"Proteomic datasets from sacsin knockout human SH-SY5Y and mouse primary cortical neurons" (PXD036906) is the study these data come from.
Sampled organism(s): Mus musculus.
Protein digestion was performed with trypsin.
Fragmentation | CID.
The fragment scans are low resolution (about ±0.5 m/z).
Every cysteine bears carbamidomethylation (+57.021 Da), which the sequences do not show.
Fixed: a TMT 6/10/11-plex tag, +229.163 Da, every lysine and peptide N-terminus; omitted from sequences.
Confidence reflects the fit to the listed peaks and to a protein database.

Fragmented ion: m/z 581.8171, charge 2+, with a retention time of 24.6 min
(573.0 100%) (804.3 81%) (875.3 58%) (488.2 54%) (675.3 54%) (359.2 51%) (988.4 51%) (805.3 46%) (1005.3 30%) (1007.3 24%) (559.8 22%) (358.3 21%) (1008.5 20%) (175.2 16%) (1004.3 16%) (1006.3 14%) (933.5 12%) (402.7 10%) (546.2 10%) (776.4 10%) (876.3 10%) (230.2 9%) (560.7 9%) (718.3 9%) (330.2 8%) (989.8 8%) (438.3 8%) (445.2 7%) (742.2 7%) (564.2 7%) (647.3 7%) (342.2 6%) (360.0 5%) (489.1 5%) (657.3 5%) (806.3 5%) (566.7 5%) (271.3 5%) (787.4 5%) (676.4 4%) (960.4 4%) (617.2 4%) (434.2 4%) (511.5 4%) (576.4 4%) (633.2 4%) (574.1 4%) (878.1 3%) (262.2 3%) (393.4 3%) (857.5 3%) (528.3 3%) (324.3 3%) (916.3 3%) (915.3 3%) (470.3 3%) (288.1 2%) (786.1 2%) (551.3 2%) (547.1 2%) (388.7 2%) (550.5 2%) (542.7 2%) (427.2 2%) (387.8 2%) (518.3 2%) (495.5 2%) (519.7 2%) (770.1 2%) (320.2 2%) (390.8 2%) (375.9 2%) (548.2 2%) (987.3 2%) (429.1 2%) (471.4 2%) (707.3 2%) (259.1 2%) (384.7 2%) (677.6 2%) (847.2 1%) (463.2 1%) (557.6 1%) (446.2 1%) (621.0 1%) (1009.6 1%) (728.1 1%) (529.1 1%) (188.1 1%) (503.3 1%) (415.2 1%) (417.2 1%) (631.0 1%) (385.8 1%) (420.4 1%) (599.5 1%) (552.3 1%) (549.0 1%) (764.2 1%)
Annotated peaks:
mz,ion
175.2,y1
288.1,y2
330.2,a1
358.3,b1
359.2,y3
360.0,y3 M+1
427.2,b2-H2O
445.2,b2
446.2,b2 M+1
488.2,y4
489.1,y4 M+1
518.3,a3
528.3,b3-H2O
546.2,b3
547.1,b3 M+1
573.0,prec-H2O^2
617.2,y5
647.3,a4
657.3,b4-H2O
675.3,b4
676.4,b4 M+1
718.3,y6
804.3,b5
805.3,y7
806.3,y7 M+1
875.3,b6
876.3,b6 M+1
960.4,a7
988.4,b7
Suggested sequence: QSTEEAIR - 0.99
Monoisotopic mass: 1161.6193 Da
Precursor error: +0.3 ppm
Bond coverage: 7 of 7
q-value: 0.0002
Measured neutral mass: 1161.620 Da
Residues the ladder does not order: none